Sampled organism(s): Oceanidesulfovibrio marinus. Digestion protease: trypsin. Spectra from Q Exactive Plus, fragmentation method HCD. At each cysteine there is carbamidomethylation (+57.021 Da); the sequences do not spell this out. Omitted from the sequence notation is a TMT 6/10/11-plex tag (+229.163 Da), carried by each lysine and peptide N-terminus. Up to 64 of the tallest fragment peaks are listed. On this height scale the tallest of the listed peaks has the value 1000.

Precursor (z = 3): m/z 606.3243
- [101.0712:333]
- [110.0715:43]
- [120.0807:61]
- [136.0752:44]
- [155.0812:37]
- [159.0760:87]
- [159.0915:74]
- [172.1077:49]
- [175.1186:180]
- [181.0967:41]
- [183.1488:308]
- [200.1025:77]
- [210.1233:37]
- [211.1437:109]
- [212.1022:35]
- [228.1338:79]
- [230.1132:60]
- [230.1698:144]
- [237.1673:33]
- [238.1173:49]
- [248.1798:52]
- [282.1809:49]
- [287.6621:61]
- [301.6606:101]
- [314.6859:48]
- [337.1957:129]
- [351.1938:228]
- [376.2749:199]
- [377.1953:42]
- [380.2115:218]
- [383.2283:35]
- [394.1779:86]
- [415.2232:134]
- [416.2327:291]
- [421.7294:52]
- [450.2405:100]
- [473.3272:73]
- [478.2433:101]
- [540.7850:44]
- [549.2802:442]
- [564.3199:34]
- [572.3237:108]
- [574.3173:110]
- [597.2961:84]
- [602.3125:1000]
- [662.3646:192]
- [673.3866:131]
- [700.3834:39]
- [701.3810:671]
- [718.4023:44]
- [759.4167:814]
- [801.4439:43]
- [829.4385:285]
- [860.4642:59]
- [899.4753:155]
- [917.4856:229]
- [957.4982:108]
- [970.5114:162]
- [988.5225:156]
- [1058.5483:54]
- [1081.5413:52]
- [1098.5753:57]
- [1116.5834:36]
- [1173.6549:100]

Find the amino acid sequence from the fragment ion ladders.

Given a precursor m/z of 606.3243 and a charge of 3+, the neutral mass equals 1815.951 Da.

y series, reading in from the C-terminus, initial value water plus a proton (19.018):
y1 175.1186: +156.1008 = R
y3 377.1953: +202.0767 = a gap (could be A + M, or D + S, or T + T, in either order)
y4 478.2433: +101.0480 = T
y5 549.2802: +71.0369 = A
y6 662.3646: +113.0844 = L/I
y7 759.4167: +97.0521 = P
y8 860.4642: +101.0475 = T
y9 917.4856: +57.0214 = G
y10 988.5225: +71.0369 = A
y11 1116.5834: +128.0609 = Q
Remainder from the last y ion to MH+: 700.37 = a stretch of undetermined residues

b ions read from the N-terminal end; the starting point is a proton (1.007):
b(n) 416.2327: +415.2254 = a gap (could be W, or A + D, or E + G, after taking off the terminal +229.16, in either order)
b(n) 602.3125: +186.0798 = W
b(n) 701.3810: +99.0685 = V
b(n) 829.4385: +128.0575 = Q
b(n) 957.4982: +128.0597 = a gap (could be Q, or A + G, in either order)
b(n) 1058.5483: +101.0501 = T

The steps fix [415.2254 Da]WVQAGTPLAT[202.0767 Da]R, where a mass stands for residues that they leave open. Each L may be isoleucine.

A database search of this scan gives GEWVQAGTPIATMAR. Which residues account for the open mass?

Gap 415.2254 -> (+229.16)-GE (415.227)
Gap 202.0767 -> MA (202.078)
Total: 1815.950 Da calculated, 1815.951 Da from the precursor.

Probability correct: 0.99
Fragment assignments:
602.3125 → b3
759.4167 → y7
701.3810 → b4
549.2802 → y5
101.0712 → immonium Q
183.1488 → internal PI-CO
416.2327 → b2
829.4385 → b5
917.4856 → y9
380.2115 → y7^2
662.3646 → y6
175.1186 → y1
970.5114 → y10-H2O
988.5225 → y10
899.4753 → y9-H2O
230.1698 → cleaved tag
673.3866 → a4
574.3173 → a3
211.1437 → internal PI
957.4982 → b7
478.2433 → y4
450.2405 → y9-H2O^2
159.0760 → internal GT
228.1338 → internal VQ
200.1025 → internal QA
159.0915 → immonium W
230.1132 → internal AGT
860.4642 → y8
1098.5753 → y11-H2O
1058.5483 → b8
421.7294 → y8-H2O^2
282.1809 → internal PIA
172.1077 → internal QA-CO
801.4439 → a5
377.1953 → y3
1116.5834 → y11
383.2283 → internal TPIA
212.1022 → internal AGT-H2O